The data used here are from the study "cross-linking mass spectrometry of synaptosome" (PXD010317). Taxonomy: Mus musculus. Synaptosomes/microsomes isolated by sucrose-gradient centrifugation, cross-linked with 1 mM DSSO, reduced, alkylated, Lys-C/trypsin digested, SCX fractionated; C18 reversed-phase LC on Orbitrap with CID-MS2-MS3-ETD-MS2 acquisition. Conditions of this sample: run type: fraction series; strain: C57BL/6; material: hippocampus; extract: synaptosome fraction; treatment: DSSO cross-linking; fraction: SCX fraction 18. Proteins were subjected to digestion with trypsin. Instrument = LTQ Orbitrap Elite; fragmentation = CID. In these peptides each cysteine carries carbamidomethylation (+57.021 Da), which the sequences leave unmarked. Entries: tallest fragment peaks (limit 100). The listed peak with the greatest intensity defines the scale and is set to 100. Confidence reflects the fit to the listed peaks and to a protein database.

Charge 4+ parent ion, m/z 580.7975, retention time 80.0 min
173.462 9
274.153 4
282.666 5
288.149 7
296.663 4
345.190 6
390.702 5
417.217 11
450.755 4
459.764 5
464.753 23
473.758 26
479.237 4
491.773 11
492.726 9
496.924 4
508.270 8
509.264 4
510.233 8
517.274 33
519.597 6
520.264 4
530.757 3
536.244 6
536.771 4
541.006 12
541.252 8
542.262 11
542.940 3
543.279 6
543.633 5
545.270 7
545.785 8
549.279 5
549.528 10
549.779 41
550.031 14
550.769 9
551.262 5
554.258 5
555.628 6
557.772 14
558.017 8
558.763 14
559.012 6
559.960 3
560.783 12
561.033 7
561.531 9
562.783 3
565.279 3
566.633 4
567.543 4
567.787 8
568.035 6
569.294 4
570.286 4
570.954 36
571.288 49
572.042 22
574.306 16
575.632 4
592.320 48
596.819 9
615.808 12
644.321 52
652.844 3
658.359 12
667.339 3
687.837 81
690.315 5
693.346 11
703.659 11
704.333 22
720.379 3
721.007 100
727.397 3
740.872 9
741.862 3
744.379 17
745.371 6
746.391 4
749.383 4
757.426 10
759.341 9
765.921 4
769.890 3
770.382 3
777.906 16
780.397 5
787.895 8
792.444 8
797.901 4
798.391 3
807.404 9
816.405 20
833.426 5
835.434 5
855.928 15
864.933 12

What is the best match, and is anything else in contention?
LHGGNLPGSLSGGIVHNSM[+15.9949]EVTK (secure)

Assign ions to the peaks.
288.149 (b6-NH3++); 296.663 (b6++); 345.190 (b7++); 417.217 (b9++); 464.753 (b10-H2O++); 473.758 (b10++); 479.237 (b5); 508.270 (b11-H2O++); 517.274 (b11++); 530.757 (y9++); 545.785 (b12++); 566.633 (b18+++); 592.320 (b6); 615.808 (y11++); 644.321 (y12++); 687.837 (y13++); 744.379 (y14++); 746.391 (b8); 787.895 (y15++); 807.404 (y16-H2O++); 816.405 (y16++); 833.426 (b9); 855.928 (y17-H2O++); 864.933 (y17++)

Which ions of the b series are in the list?
b5, b6, b7, b8, b9, b10, b11, b12 and b18.